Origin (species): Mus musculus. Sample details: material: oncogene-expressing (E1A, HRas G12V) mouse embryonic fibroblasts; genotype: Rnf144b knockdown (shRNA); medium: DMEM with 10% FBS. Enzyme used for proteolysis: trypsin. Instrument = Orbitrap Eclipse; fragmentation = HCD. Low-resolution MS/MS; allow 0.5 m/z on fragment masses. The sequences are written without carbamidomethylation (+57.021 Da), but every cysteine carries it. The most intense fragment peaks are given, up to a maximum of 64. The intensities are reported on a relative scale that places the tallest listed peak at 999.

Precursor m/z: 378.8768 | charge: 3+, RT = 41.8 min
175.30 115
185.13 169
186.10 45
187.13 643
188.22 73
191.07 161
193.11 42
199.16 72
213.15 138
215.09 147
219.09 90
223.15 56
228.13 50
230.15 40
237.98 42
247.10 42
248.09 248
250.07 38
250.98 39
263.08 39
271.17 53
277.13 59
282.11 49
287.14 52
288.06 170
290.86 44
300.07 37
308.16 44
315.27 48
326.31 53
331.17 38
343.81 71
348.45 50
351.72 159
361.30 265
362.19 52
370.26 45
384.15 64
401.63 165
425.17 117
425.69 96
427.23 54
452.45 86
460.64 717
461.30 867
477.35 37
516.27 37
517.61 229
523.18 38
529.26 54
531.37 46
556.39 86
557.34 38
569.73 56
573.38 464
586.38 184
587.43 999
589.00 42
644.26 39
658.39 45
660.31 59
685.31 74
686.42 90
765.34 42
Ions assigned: y1 175.30 | y2 288.06 | y6^2 351.72 | y7^2 425.17 | y8^2 460.64 | y9^2 517.61 | b2 215.09 | a2 187.13
First choice: TLAFGVEELR
Certainty: secure
Modifications: none
Chemical formula: C51H83N13O16
Calculated mass: 1133.6081 Da
Cleavages seen: 6 of 9
Protein: Transmembrane and coiled-coil domain-containing protein 6 (Tmco6, Q8BQX5)
Residues: 11-20
Species: Mus musculus
Neutral mass: 1133.609 Da